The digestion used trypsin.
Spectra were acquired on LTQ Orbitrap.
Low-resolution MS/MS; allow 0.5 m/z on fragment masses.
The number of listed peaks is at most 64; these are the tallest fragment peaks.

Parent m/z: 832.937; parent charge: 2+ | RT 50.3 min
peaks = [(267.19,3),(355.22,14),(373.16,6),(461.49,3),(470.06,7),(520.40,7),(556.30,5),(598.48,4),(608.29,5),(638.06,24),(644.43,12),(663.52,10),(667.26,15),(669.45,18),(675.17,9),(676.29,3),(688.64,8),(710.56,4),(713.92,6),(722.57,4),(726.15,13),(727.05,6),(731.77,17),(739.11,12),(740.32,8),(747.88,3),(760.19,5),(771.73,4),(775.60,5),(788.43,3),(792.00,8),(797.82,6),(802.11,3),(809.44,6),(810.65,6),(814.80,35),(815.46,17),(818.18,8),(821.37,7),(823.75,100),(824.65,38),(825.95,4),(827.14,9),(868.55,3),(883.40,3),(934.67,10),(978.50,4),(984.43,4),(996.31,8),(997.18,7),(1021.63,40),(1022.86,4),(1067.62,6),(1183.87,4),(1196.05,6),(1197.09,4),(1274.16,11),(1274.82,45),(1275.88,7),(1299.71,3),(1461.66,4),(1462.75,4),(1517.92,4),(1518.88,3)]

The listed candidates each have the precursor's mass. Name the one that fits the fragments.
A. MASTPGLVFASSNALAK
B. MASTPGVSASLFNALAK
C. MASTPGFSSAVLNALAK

B; MASTPGVSASLFNALAK.

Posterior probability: 99%
Fragment assignments: 663.52 -> y6 | 934.67 -> y9 +ASL | 1021.63 -> y10 +S | 1274.82 -> y13 +PGV | 638.06 -> y13²⁺ | 688.64 -> y14²⁺ +T | 644.43 -> b7 | 1518.88 -> b16 | 823.75 -> precursor-H2O²⁺ | 1275.88 -> y13 iso1